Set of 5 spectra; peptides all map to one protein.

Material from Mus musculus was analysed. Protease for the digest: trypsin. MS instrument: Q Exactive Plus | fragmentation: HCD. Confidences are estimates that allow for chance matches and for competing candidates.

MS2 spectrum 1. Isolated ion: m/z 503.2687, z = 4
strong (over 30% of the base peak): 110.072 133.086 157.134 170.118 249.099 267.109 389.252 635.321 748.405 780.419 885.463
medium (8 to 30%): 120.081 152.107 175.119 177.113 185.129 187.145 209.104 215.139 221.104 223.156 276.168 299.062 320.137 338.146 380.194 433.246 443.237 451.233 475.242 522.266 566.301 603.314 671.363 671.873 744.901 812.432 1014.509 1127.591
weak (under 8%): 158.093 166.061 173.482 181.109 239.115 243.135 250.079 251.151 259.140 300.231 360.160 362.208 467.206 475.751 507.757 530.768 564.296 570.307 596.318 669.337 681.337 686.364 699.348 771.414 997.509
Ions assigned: 175.119 (y1) | 276.168 (y2) | 389.252 (y3) | 635.321 (y5) | 748.405 (y6) | 885.463 (y7) | 443.237 (y7^2) | 1014.509 (y8) | 507.757 (y8^2) | 1127.591 (y9) | 564.296 (y9^2) | 671.363 (y10^2) | 744.901 (y11^2) | 780.419 (y12^2) | 566.301 (y13^3) | 185.129 (b2) | 451.233 (b4) | 522.266 (b5) | 669.337 (b6) | 158.093 (y1-NH3) | 259.140 (y2-NH3) | 771.414 (y12-H2O^2) | 157.134 (a2) | 181.109 (int(HA-CO)) | 187.145 (int(LT-CO)) | 209.104 (int(HA)) | 215.139 (int(LT)) | 223.156 (int(HI-CO)) | 239.115 (int(EH-CO)) | 243.135 (int(LE)) | 249.099 (int(EH-H2O)) | 251.151 (int(HI)) | 267.109 (int(EH)) | 320.137 (int(EHA-H2O)) | 338.146 (int(EHA)) | 360.160 (int(IMD)) | 362.208 (int(FK[+86.0368])) | 380.194 (int(LEH)) | 433.246 (int(AFK[+86.0368])) | 570.307 (int(HAFK[+86.0368])) | 110.072 (immonium H) | 120.081 (immonium F)
First choice: ALEHAFK[+86.0368]LEHIMDLTR
Confidence in the match: 90%

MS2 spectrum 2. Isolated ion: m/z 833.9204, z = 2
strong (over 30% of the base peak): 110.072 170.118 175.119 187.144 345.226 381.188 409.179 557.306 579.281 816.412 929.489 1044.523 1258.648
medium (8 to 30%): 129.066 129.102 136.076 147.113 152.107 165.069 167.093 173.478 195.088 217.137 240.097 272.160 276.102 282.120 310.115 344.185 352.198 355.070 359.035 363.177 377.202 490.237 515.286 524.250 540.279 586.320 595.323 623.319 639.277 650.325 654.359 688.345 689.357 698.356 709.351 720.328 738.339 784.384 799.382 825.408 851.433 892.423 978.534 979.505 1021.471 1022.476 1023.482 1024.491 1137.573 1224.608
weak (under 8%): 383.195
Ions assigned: 175.119 (y1) | 345.226 (y3) | 557.306 (y5) | 688.345 (y6) | 816.412 (y7) | 929.489 (y8) | 1044.523 (y9) | 1258.648 (y10) | 698.356 (y11^2) | 784.384 (y13^2) | 409.179 (b4) | 623.319 (b5) | 738.339 (b6) | 851.433 (b7) | 540.279 (y5-NH3) | 799.382 (y7-NH3) | 689.357 (y11-H2O^2) | 720.328 (b6-H2O) | 381.188 (a4) | 595.323 (a5) | 825.408 (parent-NH3^2) | 167.093 (int(GH-CO)) | 195.088 (int(GH)) | 310.115 (int(DGH)) | 352.198 (int(HK[+86.0368])) | 383.195 (int(PDGI)) | 524.250 (int(DGHK[+86.0368])) | 110.072 (immonium H)
First choice: VDGHK[+86.0368]DIQMPDGIR
Confidence in the match: 90%

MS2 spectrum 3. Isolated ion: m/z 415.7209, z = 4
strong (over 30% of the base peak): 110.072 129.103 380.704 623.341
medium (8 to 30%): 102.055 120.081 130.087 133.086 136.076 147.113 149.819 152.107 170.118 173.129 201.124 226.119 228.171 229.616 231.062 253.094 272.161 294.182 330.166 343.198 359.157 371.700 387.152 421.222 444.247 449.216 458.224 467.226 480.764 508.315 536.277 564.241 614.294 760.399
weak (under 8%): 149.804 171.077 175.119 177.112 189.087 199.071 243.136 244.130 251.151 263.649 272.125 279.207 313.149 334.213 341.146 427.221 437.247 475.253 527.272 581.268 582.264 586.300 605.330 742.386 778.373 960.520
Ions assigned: 147.113 (y1) | 294.182 (y2) | 508.315 (y3) | 623.341 (y4) | 760.399 (y5) | 380.704 (y5^2) | 437.247 (y6^2) | 960.520 (y7) | 480.764 (y7^2) | 228.171 (b2) | 343.198 (b3) | 458.224 (b4) | 229.616 (b4^2) | 129.103 (y1-H2O) | 130.087 (y1-NH3) | 605.330 (y4-H2O) | 742.386 (y5-H2O) | 371.700 (y5-H2O^2) | 536.277 (y8-H2O^2) | 173.129 (int(SL-CO)) | 201.124 (int(SL)) | 231.062 (int(DD)) | 243.136 (int(IE)) | 244.130 (int(KD)) | 251.151 (int(LH)) | 253.094 (int(HD)) | 330.166 (int(DK[+86.0368])) | 359.157 (int(KDD)) | 467.226 (int(HDK[+86.0368])) | 614.294 (int(HDK[+86.0368]F)) | 102.055 (immonium E) | 110.072 (immonium H) | 120.081 (immonium F)
First choice: VKDDIESLHDK[+86.0368]FK
Confidence in the match: 90%

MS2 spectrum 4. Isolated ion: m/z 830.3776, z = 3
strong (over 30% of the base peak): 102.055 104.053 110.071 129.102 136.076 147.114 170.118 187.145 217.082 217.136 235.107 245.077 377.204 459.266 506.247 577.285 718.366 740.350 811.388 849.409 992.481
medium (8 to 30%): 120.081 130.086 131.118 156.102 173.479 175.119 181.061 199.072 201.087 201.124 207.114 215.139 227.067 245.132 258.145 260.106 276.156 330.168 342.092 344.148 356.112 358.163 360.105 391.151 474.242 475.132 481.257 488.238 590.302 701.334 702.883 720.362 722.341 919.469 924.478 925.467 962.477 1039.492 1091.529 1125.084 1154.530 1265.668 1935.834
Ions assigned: 147.114 (y1) | 276.156 (y2) | 377.204 (y3) | 506.247 (y4) | 577.285 (y5) | 740.350 (y6) | 811.388 (y7) | 924.478 (y8) | 1039.492 (y9) | 1154.530 (y10) | 245.132 (b2) | 459.266 (b3) | 590.302 (b4) | 718.366 (b5) | 849.409 (b6) | 962.477 (b7) | 1091.529 (b8) | 129.102 (y1-H2O) | 130.086 (y1-NH3) | 258.145 (y2-H2O) | 488.238 (y4-H2O) | 722.341 (y6-H2O) | 701.334 (b5-NH3) | 217.136 (a2) | 201.087 (int(AE)) | 207.114 (int(AY-CO)) | 217.082 (int(ED-CO)) | 227.067 (int(ED-H2O)) | 235.107 (int(AY)) | 245.077 (int(ED)) | 260.106 (int(MQ)) | 342.092 (int(DED-H2O)) | 344.148 (int(DDL)) | 358.163 (int(LED)) | 360.105 (int(DED)) | 391.151 (int(MQM)) | 474.242 (int(K[+86.0368]MQ)) | 475.132 (int(DEDD)) | 102.055 (immonium E) | 104.053 (immonium M) | 136.076 (immonium Y)
First choice: MLK[+86.0368]MQMLEDEDDLAYAETEK
Confidence in the match: 90%

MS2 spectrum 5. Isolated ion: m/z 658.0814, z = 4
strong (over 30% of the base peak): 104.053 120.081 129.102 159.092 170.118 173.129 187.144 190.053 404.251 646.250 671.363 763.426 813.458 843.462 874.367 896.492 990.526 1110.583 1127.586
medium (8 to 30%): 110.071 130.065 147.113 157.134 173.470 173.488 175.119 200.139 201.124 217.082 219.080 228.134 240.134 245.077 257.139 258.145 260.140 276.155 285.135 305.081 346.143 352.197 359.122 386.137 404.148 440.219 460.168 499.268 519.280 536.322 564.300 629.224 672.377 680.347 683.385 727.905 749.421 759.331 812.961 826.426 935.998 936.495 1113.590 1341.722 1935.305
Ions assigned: 147.113 (y1) | 276.155 (y2) | 404.251 (y3) | 519.280 (y4) | 260.140 (y4^2) | 843.462 (y7) | 990.526 (y8) | 1127.586 (y9) | 564.300 (y9^2) | 1341.722 (y10) | 671.363 (y10^2) | 727.905 (y11^2) | 763.426 (y12^2) | 812.961 (y13^2) | 935.998 (y15^2) | 646.250 (b5) | 759.331 (b6) | 874.367 (b7) | 129.102 (y1-H2O) | 258.145 (y2-H2O) | 826.426 (y7-NH3) | 629.224 (b5-NH3) | 200.139 (int(NI-CO)) | 217.082 (int(TD)) | 228.134 (int(NI)) | 245.077 (int(DE)) | 257.139 (int(HF-CO)) | 285.135 (int(HF)) | 346.143 (int(DMV)) | 352.197 (int(K[+86.0368]H)) | 359.122 (int(DEN)) | 460.168 (int(TDEN)) | 499.268 (int(K[+86.0368]HF)) | 536.322 (int(ALK[+86.0368]H)) | 104.053 (immonium M) | 110.071 (immonium H) | 120.081 (immonium F) | 159.092 (immonium W) | 813.458 (y13^2 iso1) | 936.495 (y15^2 iso1)
First choice: WTDENIDMVALK[+86.0368]HFPNIDKEK
Confidence in the match: 90%

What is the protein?
Cytoplasmic dynein 1 heavy chain 1 (Dync1h1, Q9JHU4).